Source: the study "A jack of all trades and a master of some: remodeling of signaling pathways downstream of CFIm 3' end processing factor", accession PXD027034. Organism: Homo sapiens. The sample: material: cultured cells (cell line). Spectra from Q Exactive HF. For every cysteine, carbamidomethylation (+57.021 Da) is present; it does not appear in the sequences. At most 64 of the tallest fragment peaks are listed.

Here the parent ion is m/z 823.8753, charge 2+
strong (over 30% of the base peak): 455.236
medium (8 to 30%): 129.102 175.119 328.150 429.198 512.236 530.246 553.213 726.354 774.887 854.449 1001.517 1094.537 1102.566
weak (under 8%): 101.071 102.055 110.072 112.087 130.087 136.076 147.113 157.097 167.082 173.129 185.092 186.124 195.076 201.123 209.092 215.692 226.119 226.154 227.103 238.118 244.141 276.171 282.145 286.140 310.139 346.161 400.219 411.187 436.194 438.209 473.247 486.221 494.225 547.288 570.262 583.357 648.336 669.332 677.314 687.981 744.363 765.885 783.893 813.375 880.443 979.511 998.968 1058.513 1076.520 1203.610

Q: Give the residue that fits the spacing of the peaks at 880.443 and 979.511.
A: Between the peaks lies a gap of 99.068, matching valine (V), for which the residue mass is 99.068.

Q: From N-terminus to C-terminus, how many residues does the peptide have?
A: It contains 14 residues.

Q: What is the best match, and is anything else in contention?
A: [+42.0106]-TTTTTFKGVDPNS[+79.9663]R
Certainty: near certain

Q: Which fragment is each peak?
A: Imm-R-17 112.09, int. GV-28 129.10, int. GV 157.10, y1 175.12, int. KG 186.12, b2-18 227.10, y2-98 244.14, int. FK 276.17, b3-18 328.15, b3 346.16, int. KGVD 400.22, b4-18 429.20, y4-98 455.24, b5-18 530.25, y4 553.21, y5-98 570.26, y6-98 669.33, b6-18 677.31, y7-98 726.35, precursor-98(2+) 774.89, y8-98 854.45, b8 880.44, b9 979.51, y9-98 1001.52, b10-18 1076.52, b10 1094.54, y10-98 1102.57, y11-98 1203.61

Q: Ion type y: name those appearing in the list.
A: y1 and y4.

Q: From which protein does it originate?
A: Jupiter microtubule associated homolog 1 (JPT1, Q9UK76), residues 2 to 15.

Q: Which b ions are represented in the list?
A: b3, b8, b9 and b10.

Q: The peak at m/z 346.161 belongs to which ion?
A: m/z 346.161 is identified as b3, representing the first 3 residues (TTT), charge 1+.